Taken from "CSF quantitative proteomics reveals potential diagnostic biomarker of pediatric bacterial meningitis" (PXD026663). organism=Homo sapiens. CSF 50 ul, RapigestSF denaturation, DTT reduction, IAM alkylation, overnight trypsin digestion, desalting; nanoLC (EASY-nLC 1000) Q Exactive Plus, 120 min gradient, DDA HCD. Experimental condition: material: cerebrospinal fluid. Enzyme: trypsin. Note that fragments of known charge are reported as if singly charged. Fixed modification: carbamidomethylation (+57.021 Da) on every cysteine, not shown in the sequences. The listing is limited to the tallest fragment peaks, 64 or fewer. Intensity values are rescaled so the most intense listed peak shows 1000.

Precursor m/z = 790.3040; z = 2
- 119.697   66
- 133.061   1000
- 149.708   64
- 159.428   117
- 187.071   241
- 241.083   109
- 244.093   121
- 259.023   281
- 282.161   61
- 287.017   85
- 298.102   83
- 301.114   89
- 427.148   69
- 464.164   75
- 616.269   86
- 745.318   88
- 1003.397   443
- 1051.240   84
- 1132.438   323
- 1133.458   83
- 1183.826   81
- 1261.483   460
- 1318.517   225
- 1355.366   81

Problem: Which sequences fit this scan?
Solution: SQREDEEEEEGEN 99%

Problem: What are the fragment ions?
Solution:
133.061 y1
187.071 int(EG)
244.093 y2-H2O
301.114 y3-H2O
616.269 b5
745.318 b6
1003.397 b8
1132.438 b9
1261.483 b10

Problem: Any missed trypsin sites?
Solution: It contains 1, located after R3.

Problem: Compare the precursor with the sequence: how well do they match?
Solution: m/z (calc) = 790.3032; error = +1.1 ppm.